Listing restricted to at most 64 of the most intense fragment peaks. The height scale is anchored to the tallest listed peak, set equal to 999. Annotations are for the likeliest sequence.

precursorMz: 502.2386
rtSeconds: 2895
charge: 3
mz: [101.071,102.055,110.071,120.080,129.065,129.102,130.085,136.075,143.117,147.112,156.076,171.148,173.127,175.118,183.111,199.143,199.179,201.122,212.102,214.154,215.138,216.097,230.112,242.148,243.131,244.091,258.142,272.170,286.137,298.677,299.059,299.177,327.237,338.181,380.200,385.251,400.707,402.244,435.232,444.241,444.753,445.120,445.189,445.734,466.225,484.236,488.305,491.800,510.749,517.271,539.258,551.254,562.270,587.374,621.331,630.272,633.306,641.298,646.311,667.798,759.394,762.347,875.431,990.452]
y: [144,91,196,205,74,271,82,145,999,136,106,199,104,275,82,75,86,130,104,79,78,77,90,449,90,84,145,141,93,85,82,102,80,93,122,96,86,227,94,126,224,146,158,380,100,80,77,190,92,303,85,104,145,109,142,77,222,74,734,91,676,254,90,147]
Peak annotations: 175.118: y1 +R | 338.181: y2 +Y | 562.270: y4 +SH | 633.306: y5 +A | 762.347: y6 +E | 875.431: y7 +I | 990.452: y8 +D | 667.798: y11++ +DTQ | 286.137: b2 +[Carbamidomethyl]-ID | 630.272: b5 +TQD | 143.117: a1 | 258.142: a2 | 101.071: imm. Q | 102.055: imm. E | 110.071: imm. H | 136.075: imm. Y
Interpretation: [Carbamidomethyl]-IDTQDIEASHYR
Match confidence: 85%
Elemental formula: C63H97N19O24
Precursor error: -0.9 ppm
Share of listed intensity explained: 30%
Cleavages seen: 9 of 11
Protein's organism: Homo sapiens
Measured neutral mass: 1503.694 Da

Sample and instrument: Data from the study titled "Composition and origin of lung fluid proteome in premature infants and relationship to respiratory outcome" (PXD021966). Organism(s): Homo sapiens. Experimental condition: material: blood plasma; clinical group: intubated premature infant with lung injury. Protease used: trypsin. The instrument was Q Exactive, and the fragmentation method was HCD.